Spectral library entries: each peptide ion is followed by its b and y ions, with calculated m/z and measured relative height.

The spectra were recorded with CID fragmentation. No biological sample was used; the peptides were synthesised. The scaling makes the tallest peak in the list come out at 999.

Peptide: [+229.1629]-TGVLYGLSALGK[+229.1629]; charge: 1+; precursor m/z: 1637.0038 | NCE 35
<peaks>
  mz 487.308 intensity 120 b3
  mz 546.381 intensity 170 y3
  mz 600.392 intensity 220 b4
  mz 617.418 intensity 90 y4
  mz 704.450 intensity 220 y5
  mz 763.455 intensity 450 b5
  mz 817.534 intensity 110 y6
  mz 820.477 intensity 360 b6
  mz 874.556 intensity 529 y7
  mz 933.561 intensity 440 b7
  mz 1020.593 intensity 490 b8
  mz 1037.619 intensity 420 y8
  mz 1091.630 intensity 599 b9
  mz 1150.703 intensity 400 y9
  mz 1204.714 intensity 999 b10
  mz 1249.772 intensity 70 y10
  mz 1261.735 intensity 440 b11
  mz 1306.793 intensity 470 y11
</peaks>

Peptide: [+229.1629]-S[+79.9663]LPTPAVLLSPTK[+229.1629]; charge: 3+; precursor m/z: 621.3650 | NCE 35
<peaks>
  mz 287.692 intensity 70 y3 2+
  mz 331.208 intensity 30 y4 2+
  mz 376.276 intensity 190 y1
  mz 387.750 intensity 10 y5 2+
  mz 397.169 intensity 10 b1
  mz 444.292 intensity 20 y6 2+
  mz 477.323 intensity 90 y2
  mz 493.826 intensity 50 y7 2+
  mz 510.253 intensity 30 b2
  mz 529.345 intensity 30 y8 2+
  mz 574.376 intensity 999 y3
  mz 577.871 intensity 110 y9 2+
  mz 607.305 intensity 270 b3
  mz 628.395 intensity 30 y10 2+
  mz 661.408 intensity 529 y4
  mz 708.353 intensity 60 b4
  mz 774.492 intensity 110 y5
  mz 805.406 intensity 100 b5
  mz 876.443 intensity 60 b6
  mz 887.576 intensity 10 y6
  mz 975.511 intensity 130 b7
  mz 1088.595 intensity 60 b8
  mz 1201.679 intensity 10 b9
  mz 1288.712 intensity 10 b10
</peaks>

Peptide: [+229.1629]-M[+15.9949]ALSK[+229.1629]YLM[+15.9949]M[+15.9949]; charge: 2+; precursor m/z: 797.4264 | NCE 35
<peaks>
  mz 313.089 intensity 91 y2
  mz 561.327 intensity 182 b3
  mz 584.844 intensity 182 b6 2+
  mz 609.327 intensity 182 y8 2+
  mz 641.386 intensity 454 b7 2+
  mz 714.903 intensity 999 b8 2+
  mz 1005.617 intensity 91 b5
  mz 1033.526 intensity 182 y6
  mz 1217.647 intensity 182 y8
</peaks>